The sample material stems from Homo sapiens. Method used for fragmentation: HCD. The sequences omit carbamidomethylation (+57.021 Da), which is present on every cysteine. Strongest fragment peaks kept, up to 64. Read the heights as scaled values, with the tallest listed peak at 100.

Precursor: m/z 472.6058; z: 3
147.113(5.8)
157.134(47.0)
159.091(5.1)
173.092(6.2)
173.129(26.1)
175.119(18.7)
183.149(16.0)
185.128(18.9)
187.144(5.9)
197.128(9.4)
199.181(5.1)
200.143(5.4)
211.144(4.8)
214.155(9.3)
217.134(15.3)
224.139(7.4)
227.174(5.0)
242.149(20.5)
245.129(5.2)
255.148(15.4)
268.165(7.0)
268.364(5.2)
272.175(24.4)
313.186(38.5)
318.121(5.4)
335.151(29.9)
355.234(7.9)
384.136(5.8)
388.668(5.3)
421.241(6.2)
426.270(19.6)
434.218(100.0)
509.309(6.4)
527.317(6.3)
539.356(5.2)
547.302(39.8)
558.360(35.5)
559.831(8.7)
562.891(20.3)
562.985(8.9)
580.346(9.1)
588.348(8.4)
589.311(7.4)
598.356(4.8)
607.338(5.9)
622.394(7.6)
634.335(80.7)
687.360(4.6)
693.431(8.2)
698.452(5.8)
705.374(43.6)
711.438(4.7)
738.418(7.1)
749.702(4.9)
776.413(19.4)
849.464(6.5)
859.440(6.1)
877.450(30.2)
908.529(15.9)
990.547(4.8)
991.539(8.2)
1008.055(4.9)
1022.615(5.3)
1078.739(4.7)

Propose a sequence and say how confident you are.
AIQLITAASLVCR, probability 99%

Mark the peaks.
- a2, 157.134
- int(TA), 173.092
- y1, 175.119
- b2, 185.128
- int(LI-CO), 199.181
- int(IQ-CO), 214.155
- int(LI), 227.174
- int(IQ), 242.149
- b3, 313.186
- y2-NH3, 318.121
- y2, 335.151
- int(IQL), 355.234
- b4, 426.270
- y3, 434.218
- b5, 539.356
- y4, 547.302
- y11-H2O++, 607.338
- b6-H2O, 622.394
- y5, 634.335
- y6-H2O, 687.360
- b7-H2O, 693.431
- y6, 705.374
- b7, 711.438
- y7, 776.413
- y8-H2O, 859.440
- y8, 877.450
- y9, 990.547

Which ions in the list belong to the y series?
y1, y2, y3, y4, y5, y6, y7, y8 and y9.

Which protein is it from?
RuvB-like 2 (RUVBL2, Q9Y230), residues 402 to 414.

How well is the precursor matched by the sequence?
Calculated m/z 472.6061 implies an error of -0.7 ppm.

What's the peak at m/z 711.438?
The ion at m/z 711.438 is b7, corresponding to the first 7 residues (AIQLITA), charge 1+.